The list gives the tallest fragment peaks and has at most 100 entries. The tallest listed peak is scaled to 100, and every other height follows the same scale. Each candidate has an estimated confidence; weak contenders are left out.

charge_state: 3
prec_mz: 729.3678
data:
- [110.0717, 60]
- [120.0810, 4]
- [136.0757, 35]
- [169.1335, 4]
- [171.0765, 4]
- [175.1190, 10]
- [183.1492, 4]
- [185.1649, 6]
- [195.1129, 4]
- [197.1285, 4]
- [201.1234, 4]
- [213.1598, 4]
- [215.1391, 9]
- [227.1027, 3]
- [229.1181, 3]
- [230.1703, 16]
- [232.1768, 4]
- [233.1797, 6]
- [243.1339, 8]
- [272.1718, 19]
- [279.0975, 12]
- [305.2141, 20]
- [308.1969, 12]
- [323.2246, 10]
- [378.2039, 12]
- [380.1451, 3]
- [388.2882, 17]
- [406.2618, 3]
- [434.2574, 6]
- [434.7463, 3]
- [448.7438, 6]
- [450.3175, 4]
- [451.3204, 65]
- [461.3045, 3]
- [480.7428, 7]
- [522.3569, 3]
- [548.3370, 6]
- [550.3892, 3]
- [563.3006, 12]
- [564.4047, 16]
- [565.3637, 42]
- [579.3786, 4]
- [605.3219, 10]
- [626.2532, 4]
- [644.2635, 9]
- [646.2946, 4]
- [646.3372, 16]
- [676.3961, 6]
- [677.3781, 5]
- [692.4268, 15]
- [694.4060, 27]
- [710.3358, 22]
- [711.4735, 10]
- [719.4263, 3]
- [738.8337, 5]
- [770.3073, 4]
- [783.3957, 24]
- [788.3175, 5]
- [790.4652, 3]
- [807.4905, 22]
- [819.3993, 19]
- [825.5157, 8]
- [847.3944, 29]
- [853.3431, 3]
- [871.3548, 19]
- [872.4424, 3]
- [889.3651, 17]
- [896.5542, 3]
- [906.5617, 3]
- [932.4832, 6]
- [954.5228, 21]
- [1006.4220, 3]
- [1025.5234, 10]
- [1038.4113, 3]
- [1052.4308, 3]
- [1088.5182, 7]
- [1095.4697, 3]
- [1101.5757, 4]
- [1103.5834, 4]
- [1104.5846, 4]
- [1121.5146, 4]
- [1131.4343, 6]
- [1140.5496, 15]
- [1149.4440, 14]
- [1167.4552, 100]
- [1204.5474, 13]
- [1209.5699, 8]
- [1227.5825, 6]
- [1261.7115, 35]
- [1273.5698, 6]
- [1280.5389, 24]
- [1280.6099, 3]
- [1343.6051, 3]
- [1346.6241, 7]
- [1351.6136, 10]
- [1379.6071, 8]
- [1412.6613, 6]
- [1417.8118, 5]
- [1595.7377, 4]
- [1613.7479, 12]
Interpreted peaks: 451.3204 [y_1 +K[TMTpro]] | 565.3637 [y_2 +N] | 694.4060 [y_3 +E] | 807.4905 [y_4 +L] | 906.5617 [y_5 +V] | 644.2635 [b_6] | 788.3175 [b_8 +SG] | 889.3651 [b_9 +T] | 1052.4308 [b_10 +Y] | 1167.4552 [b_11 +D] | 1280.5389 [b_12 +L] | 1379.6071 [b_13 +V] | 548.3370 [y_2-NH3] | 676.3961 [y_3-H2O] | 677.3781 [y_3-NH3] | 790.4652 [y_4-NH3] | 626.2532 [b_6-H2O] | 770.3073 [b_8-H2O] | 871.3548 [b_9-H2O] | 1149.4440 [b_11-H2O] | 1351.6136 [a_13] | 380.1451 [internal TYD] | 136.0757 [imm. Y] | 305.2141 [intact tag]
Call: EADRGDSGTYDLVLENK[TMTpro]
P(correct): 99%
Not ruled out: none found
PTMs: a TMTpro tag on K17
Monoisotopic mass: 2185.0823 Da
Error: -0.4 ppm
Matched intensity: 40%
Bond coverage: 10 of 16
Source protein: Titin (TTN, Q8WZ42)
Position in protein: 31123-31139
Species: Homo sapiens
Precursor neutral mass: 2185.082 Da
Order taken from the database: E1-D6, S7-G8

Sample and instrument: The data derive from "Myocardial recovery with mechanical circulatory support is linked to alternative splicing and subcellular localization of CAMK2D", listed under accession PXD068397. Source organism: Homo sapiens. For digestion, trypsin was used. The peptides were measured on Q Exactive HF-X. Fragment peaks have been charge-reduced to 1+ wherever their charge could be determined.